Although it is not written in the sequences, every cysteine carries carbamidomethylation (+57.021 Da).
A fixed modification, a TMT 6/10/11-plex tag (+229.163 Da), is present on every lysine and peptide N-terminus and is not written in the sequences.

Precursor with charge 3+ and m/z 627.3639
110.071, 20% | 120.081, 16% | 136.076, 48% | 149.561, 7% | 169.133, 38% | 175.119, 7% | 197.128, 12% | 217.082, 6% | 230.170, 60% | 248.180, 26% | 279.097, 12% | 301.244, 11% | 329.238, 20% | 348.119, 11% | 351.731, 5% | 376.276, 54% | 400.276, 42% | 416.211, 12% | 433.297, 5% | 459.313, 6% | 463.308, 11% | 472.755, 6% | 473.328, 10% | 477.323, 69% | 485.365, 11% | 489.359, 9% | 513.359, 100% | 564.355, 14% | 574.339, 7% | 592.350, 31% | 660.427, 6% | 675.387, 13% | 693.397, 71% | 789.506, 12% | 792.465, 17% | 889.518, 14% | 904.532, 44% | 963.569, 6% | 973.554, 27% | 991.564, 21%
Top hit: VAIIYDSPVTDTK
Reliability: 0.99
Modified residues: only the fixed ones | Chemical formula: C80[13C]8H144N16[15N]2O26 | Intensity explained: 82% | Cleavages seen: 11 of 12
Annotation: 513.359 is b3 | 693.397 is y4 | 477.323 is y2 | 230.170 is whole tag | 376.276 is y1 | 136.076 is Imm-Y | 904.532 is b6 | 400.276 is b2 | 169.133 is internal-PV-CO | 592.350 is y3 | 973.554 is b7-H2O | 991.564 is b7 | 329.238 is b1 | 792.465 is y5 | 889.518 is y6 | 675.387 is y4-H2O | 789.506 is b5 | 197.128 is internal-PV | 279.097 is internal-YD | 485.365 is a3 | 301.244 is a1 | 574.339 is y3-H2O | 963.569 is a7 | 217.082 is internal-TD | 459.313 is y2-H2O

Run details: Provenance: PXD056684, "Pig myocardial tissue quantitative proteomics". Origin (species): Sus scrofa domesticus. Conditions of this sample: strain: Large White; material: myocardial tissue. The digest was prepared with trypsin. Instrument: Orbitrap Fusion (fragmentation by HCD).